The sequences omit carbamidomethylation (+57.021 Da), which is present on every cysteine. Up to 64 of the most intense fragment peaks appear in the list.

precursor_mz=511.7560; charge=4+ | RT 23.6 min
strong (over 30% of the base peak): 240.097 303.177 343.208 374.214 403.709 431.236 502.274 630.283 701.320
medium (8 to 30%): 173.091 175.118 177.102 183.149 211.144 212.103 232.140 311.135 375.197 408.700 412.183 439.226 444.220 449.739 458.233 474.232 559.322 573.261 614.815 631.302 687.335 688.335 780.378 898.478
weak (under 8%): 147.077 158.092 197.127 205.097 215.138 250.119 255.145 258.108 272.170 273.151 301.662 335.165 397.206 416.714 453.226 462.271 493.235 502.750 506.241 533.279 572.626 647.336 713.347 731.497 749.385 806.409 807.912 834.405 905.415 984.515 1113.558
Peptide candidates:
1. EQATGSK(gg)DSKPLGEAGAAGR: good, 90%
2. EQATGSKDSK(gg)PLGEAGAAGR: speculative, 5%
The peaks do not settle the modification site.
Modified residues: a diglycine remnant of ubiquitin on K7
Formula: C82H138N28O33
Calculated monoisotopic mass: 2042.9981 Da
Precursor error: -1.6 ppm
Share of listed intensity explained: 45%
Bond coverage: 12 of 19
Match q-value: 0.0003
From protein: Induced myeloid leukemia cell differentiation protein Mcl-1 homolog (Mcl1, P97287)
Observed mass: 2042.995 Da
Residues the ladder does not order: E1-Q2, G5-K7, D8-K10, P11-L12, G13-E14
Matched peaks for the leading candidate: y(5) at 431.24; y(3) at 303.18; y(6) at 502.27; b(2)-H2O at 240.10; y(4) at 374.21; y(10) at 898.48; y(2) at 232.14; y(8) at 688.34; y(1) at 175.12; y(13)^2 at 614.82; b(3)-H2O at 311.14; y(10)^2 at 449.74; b(4)-H2O at 412.18; internal PL-CO at 183.15; internal AT at 173.09; internal PL at 211.14; b(2) at 258.11; y(16)^2 at 807.91; internal PLGE at 397.21; y(17)^3 at 572.63; y(1)-NH3 at 158.09

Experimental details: Species: Mus musculus. Recorded for this sample: material: macrophages; treatment: vehicle (PBS); extract: K-ε-GG ubiquitin remnant peptide enrichment. The protease here was trypsin. Instrument = Q Exactive; fragmentation = HCD.